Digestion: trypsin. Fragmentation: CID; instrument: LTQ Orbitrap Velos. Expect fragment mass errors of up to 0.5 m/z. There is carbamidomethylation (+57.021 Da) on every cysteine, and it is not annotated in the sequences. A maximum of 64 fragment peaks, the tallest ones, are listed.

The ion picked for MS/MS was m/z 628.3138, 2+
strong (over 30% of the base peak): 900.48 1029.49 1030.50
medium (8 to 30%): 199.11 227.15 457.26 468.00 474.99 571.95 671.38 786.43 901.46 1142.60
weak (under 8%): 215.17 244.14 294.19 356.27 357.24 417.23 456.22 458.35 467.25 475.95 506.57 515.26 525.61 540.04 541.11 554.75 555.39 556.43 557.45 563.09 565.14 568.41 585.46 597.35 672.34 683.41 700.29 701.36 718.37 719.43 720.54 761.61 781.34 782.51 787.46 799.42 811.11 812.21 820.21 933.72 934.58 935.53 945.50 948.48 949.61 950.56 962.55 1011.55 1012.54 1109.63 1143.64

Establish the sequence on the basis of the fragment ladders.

The precursor at m/z 628.3138, charge 2+, has a neutral mass of 1254.613 Da.

y series, reading in from the C-terminus, initial value water plus a proton (19.018):
y2 294.19: +275.17 = a mass that would fit C(+57.02) + D, or F + K/Q, or K/Q + M(+15.99)
y3 457.26: +163.07 = Y
y4 556.43: +99.17 = V
y5 671.38: +114.95 = D
y6 786.43: +115.05 = D
y7 900.48: +114.05 = N
y8 1029.49: +129.01 = E
y9 1142.60: +113.11 = L/I
Delta mass, final y ion to intact peptide (MH+): 113.02 = L/I

From a start of one proton (1.007), the b ions read from the N-terminal end:
b2 227.15: +226.14 = a mass that would fit E + P, or L/I + L/I
b3 356.27: +129.12 = E
b5 585.46: +229.19 = a mass that would fit D + N, or K/Q + T
b6 700.29: +114.83 = D
b7 799.42: +99.13 = V
b8 962.55: +163.13 = Y
(MH+ - H2O) less the final b ion: 275.06 = a mass that would fit C(+57.02) + D, or F + K/Q, or K/Q + M(+15.99)

Partial sequence: LLENDDVY<gap 275.17>. Each L may be isoleucine.

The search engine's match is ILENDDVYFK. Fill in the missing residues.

275.17: FK, 275.163 by calculation
Peptide mass: 1254.613 Da (calculated).

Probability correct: 0.99
Peak labels:
ion	m/z
y2 +FK	294.19
y3 +Y	457.26
y4 +V	556.43
y5 +D	671.38
y6 +D	786.43
y7 +N	900.48
y8 +E	1029.49
y8^2	515.26
y9 +L	1142.60
y9^2	571.95
b2 +IL	227.15
b3 +E	356.27
b5 +ND	585.46
b6 +D	700.29
b7 +V	799.42
b8 +Y	962.55
y8-18	1011.55
b6-17	683.41
b7-17	782.51
a2	199.11
y3 iso1	458.35
y4 iso1	557.45
b6 iso1	701.36
y6 iso1	787.46
y7 iso1	901.46
y8 iso1	1030.50
y9 iso1	1143.64